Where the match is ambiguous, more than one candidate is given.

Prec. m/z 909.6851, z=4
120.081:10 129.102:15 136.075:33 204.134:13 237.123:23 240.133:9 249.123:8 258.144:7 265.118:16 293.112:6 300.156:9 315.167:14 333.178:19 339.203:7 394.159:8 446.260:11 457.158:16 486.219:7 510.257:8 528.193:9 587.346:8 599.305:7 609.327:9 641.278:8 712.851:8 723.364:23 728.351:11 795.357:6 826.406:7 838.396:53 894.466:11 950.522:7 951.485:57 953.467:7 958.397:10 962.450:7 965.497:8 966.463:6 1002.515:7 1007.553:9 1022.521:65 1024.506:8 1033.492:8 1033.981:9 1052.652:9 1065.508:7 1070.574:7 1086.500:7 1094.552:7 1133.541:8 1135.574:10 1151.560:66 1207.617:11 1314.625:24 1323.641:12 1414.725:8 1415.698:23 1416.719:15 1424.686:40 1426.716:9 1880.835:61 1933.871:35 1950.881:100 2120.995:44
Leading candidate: TPTADLEDDKPQLPDEDALGVTYEAIDNYLEGK
Confidence: near certain, 99%
Modified residues: none
Calculated monoisotopic mass: 3634.7050 Da
Explained intensity: 64%
Bonds covered: 18 of 32
Protein match: NH(3)-dependent NAD(+) synthetase (nadE, P65506)
Residues: 208-240
Protein's organism: Staphylococcus aureus
Measured neutral mass: 3634.711 Da
Residues whose order the peaks leave open: T1-T3, A4-D5, P11-L13, P14-D17, A18-T22, G32-K33
Fragment matches: y1-H2O at 129.102, immonium Y at 136.075, y2 at 204.134, internal TY-CO at 237.123, internal GVT-H2O at 240.133, internal GVT at 258.144, internal TY at 265.118, internal YE at 293.112, b3 at 300.156, y3-H2O at 315.167, y3 at 333.178, internal PQL at 339.203, internal TYE at 394.159, y4 at 446.260, internal PDED at 457.158, b5 at 486.219, internal PDEDA at 528.193, b6 at 599.305, y5 at 609.327, internal PDEDAL at 641.278, b13²⁺ at 712.851, y6 at 723.364, b7 at 728.351, y7 at 838.396, y8 at 951.485, b9 at 958.397, y9 at 1022.521, b10 at 1086.500, y10-H2O at 1133.541, y10 at 1151.560, y11 at 1314.625, b13 at 1424.686, b17 at 1880.835, b18-H2O at 1933.871

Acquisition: Species: Staphylococcus aureus. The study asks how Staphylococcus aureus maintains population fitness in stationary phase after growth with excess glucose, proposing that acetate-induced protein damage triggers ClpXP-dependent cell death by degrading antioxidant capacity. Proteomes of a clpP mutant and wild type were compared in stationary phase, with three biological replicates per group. Protease for the digest: trypsin. The mass spectrometer was Orbitrap Fusion Lumos.